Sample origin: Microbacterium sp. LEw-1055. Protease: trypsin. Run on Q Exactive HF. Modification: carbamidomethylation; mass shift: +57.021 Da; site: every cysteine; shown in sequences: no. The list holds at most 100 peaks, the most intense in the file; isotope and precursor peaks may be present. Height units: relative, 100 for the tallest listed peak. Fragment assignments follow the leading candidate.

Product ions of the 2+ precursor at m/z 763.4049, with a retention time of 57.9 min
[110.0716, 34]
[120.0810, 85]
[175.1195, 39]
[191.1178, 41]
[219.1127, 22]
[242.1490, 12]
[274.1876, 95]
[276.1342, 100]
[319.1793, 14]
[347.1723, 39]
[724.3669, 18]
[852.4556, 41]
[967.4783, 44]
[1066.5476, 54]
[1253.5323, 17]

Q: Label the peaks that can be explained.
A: b(3)+ at 276.1342; Imm-F at 120.0810; y(9)+ at 1066.5476; y(8)+ at 967.4783; a(2)+ at 191.1178; y(7)+ at 852.4556; y(1)+ at 175.1195; b(4)+ at 347.1723; b(2)+ at 219.1127; y(6)+ at 724.3669; a(4)+ at 319.1793; internal-GAI at 242.1490

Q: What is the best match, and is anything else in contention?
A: AFGAIVDKSYEGIR, probability 99%

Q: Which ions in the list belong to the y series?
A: y1, y6, y7, y8 and y9.

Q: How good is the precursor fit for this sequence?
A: The calculated m/z comes out at 763.4041, for an error of +1.1 ppm.